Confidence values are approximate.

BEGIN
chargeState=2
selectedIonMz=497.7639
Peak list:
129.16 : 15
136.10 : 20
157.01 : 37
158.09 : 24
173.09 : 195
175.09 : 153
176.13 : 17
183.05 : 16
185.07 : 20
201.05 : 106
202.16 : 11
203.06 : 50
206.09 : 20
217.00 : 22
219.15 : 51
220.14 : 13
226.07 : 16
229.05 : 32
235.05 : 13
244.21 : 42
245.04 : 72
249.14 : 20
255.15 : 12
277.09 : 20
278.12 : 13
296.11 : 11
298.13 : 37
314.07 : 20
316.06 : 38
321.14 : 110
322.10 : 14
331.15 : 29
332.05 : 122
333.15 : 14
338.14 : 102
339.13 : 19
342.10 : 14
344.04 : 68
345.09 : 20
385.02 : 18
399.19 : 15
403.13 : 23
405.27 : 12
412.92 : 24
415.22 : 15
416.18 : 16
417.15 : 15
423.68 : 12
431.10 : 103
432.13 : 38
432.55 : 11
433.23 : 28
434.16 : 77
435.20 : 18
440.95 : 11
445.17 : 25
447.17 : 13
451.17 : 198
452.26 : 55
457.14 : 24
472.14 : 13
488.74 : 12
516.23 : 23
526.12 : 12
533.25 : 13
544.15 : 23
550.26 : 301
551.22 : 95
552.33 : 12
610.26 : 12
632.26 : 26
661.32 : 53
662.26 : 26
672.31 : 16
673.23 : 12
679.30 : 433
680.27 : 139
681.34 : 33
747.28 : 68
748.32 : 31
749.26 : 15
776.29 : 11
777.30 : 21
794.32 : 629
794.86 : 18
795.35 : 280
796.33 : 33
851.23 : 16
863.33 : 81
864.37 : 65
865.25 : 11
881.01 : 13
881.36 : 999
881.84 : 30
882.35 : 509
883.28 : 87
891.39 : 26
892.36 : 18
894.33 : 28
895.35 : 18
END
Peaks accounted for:
m/z 136.10: Imm-Y
m/z 157.01: y1-H2O
m/z 173.09: a2
m/z 175.09: y1
m/z 201.05: b2
m/z 298.13: b3-H2O
m/z 316.06: b3
m/z 321.14: y2-NH3
m/z 338.14: y2
m/z 434.16: y3-NH3
m/z 435.20: y3-NH3+i
m/z 445.17: b4
m/z 451.17: y3
m/z 452.26: y3+i
m/z 516.23: a5
m/z 544.15: b5
m/z 550.26: y4
m/z 551.22: y4+i
m/z 661.32: y5-H2O
m/z 679.30: y5
m/z 680.27: y5+i
m/z 777.30: y6-NH3
m/z 794.32: y6
m/z 863.33: y7-H2O
m/z 881.36: y7
Proposed peptide: ISDEVIYR, probability 99%
Chemical formula: C44H71N11O15 | Error: +0.1 ppm | Explained intensity: 60% | Bonds covered: 7 of 7 | Source protein: 3-dehydroquinate synthase (Tery_2977, Q110D9) | Protein positions: 280-287 | Taxon: Trichodesmium erythraeum | Measured neutral mass: 993.513 Da | Residues whose order the peaks leave open: none

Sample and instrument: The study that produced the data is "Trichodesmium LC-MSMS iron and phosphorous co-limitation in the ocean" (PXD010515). Organism: Trichodesmium erythraeum IMS101. Conditions of this sample: strain: IMS101. Digestion: trypsin. Mass spectrometer used: Orbitrap Fusion. Expect fragment mass errors of up to 0.5 m/z.